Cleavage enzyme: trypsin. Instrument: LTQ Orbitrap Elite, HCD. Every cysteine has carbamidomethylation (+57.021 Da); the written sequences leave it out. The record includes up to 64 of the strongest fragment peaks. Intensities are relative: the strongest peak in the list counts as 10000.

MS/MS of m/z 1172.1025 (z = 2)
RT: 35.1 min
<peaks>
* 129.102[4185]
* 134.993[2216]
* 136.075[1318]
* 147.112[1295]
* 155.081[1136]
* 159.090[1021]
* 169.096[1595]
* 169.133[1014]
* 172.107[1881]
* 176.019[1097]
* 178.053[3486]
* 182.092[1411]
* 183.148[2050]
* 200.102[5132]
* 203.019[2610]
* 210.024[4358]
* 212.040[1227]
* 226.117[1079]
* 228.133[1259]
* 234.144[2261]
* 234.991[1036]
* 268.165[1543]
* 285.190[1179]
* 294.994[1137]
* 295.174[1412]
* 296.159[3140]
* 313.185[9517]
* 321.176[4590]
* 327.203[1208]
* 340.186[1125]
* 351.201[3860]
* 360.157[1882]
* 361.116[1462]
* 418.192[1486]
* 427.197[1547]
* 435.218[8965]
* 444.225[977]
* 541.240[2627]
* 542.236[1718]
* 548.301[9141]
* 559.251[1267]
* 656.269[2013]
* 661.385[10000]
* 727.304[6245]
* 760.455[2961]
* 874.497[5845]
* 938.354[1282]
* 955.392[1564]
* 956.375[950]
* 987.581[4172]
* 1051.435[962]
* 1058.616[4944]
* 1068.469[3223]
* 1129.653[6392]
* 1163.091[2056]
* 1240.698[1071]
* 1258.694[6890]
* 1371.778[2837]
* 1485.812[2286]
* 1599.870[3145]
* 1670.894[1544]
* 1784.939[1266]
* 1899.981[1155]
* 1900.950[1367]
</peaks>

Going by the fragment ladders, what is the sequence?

The neutral mass of the precursor (m/z 1172.1025, 2+) is 2342.190 Da.

y series | from C-terminus | start H2O + H+ (19.018):
y1 147.112: +128.094 = K
y2 234.144: +87.032 = S
y3 321.176: +87.032 = S
y4 435.218: +114.042 = N
y5 548.301: +113.083 = L/I
y6 661.385: +113.084 = L/I
y7 760.455: +99.070 = V
y8 874.497: +114.042 = N
y9 987.581: +113.084 = L/I
y10 1058.616: +71.035 = A
y11 1129.653: +71.037 = A
y12 1258.694: +129.041 = E
y13 1371.778: +113.084 = L/I
y14 1485.812: +114.034 = N
y15 1599.870: +114.058 = N
y16 1670.894: +71.024 = A
y17 1784.939: +114.045 = N
y18 1899.981: +115.042 = D
End of the y ladder to MH+: 443.22 = a gap (residues unknown)

b ladder (N-terminus first), start = proton (1.007):
b2 200.102: +199.095 = possibly A + Q
b3 313.185: +113.083 = L/I
b4 444.225: +131.040 = M
b5 559.251: +115.026 = D

Result: [199.095]LMDNANNLEAALNVLLNSSK, incomplete where a mass is shown. L is written for L/I.

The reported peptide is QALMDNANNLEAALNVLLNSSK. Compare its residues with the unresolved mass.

The gap of 199.095 is QA, calculated 199.096.
Its calculated mass is 2342.190 Da, and the precursor gives 2342.190.

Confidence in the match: 99%
Matched peaks:
mz,ion
661.385,y6
313.185,b3
548.301,y5
435.218,y4
1258.694,y12
1129.653,y11
727.304,b7-NH3
874.497,y8
200.102,b2
1058.616,y10
321.176,y3
129.102,y1-H2O
987.581,y9
1068.469,b10-NH3
1599.870,y15
296.159,b3-NH3
760.455,y7
1371.778,y13
541.240,b5-H2O
1485.812,y14
234.144,y2
1163.091,prec-H2O 2+
656.269,b6-NH3
360.157,int LMD
172.107,a2
955.392,b9-NH3
427.197,b4-NH3
1670.894,y16
418.192,y4-NH3
361.116,int MDN
295.174,b3-H2O
182.092,b2-H2O
147.112,y1
559.251,b5
1784.939,y17
228.133,int NL
327.203,int LNV
285.190,a3
1899.981,y18
444.225,b4